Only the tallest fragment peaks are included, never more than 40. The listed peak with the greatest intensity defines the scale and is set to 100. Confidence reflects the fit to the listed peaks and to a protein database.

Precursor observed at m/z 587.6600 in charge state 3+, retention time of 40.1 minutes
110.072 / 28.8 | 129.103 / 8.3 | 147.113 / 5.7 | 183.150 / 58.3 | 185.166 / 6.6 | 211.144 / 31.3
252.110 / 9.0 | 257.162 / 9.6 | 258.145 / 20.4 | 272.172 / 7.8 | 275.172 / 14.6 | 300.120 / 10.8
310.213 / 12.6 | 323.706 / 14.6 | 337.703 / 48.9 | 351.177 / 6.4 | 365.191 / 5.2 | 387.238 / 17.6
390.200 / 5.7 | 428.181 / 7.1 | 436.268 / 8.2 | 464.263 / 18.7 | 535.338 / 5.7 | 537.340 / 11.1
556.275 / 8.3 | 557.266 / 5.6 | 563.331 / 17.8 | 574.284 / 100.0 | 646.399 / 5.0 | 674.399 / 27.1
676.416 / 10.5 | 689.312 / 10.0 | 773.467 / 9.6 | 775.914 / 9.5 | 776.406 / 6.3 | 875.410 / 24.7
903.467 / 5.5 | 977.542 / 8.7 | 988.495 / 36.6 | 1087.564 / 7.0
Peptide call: PIVINHVISVDPSDQK (confidence 99%)
PTMs: none
Formula: C78H129N21O25
Monoisotopic mass: 1759.9468 Da
Mass error: +6.4 ppm
Share of listed intensity explained: 85%
From protein: SWI/SNF-related matrix-associated actin-dependent regulator of chromatin subfamily D member 3 (SMARCD3, Q6STE5)
Order not shown by the fragments: P1-I2, I4-N5, S9-V10, P12-S13
What each peak is:
110.072 / 28.8 <Imm-H> | 129.103 / 8.3 <y1-H2O> | 147.113 / 5.7 <y1> | 183.150 / 58.3 <a2> | 185.166 / 6.6 <n/a> | 211.144 / 31.3 <b2>
252.110 / 9.0 <NH internal> | 257.162 / 9.6 <y2-H2O> | 258.145 / 20.4 <y2-NH3> | 272.172 / 7.8 <n/a> | 275.172 / 14.6 <y2> | 300.120 / 10.8 <DPS internal>
310.213 / 12.6 <b3> | 323.706 / 14.6 <n/a> | 337.703 / 48.9 <b6++> | 351.177 / 6.4 <NHV internal> | 365.191 / 5.2 <INH internal> | 387.238 / 17.6 <b7++>
390.200 / 5.7 <y3> | 428.181 / 7.1 <PSDQ internal> | 436.268 / 8.2 <n/a> | 464.263 / 18.7 <VINH internal> | 535.338 / 5.7 <n/a> | 537.340 / 11.1 <b5>
556.275 / 8.3 <y5-H2O> | 557.266 / 5.6 <n/a> | 563.331 / 17.8 <n/a> | 574.284 / 100.0 <y5> | 646.399 / 5.0 <n/a> | 674.399 / 27.1 <b6>
676.416 / 10.5 <n/a> | 689.312 / 10.0 <y6> | 773.467 / 9.6 <b7> | 775.914 / 9.5 <y14++> | 776.406 / 6.3 <n/a> | 875.410 / 24.7 <y8>
903.467 / 5.5 <n/a> | 977.542 / 8.7 <n/a> | 988.495 / 36.6 <y9> | 1087.564 / 7.0 <y10>

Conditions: Species: Homo sapiens. Fragment ions were generated by HCD.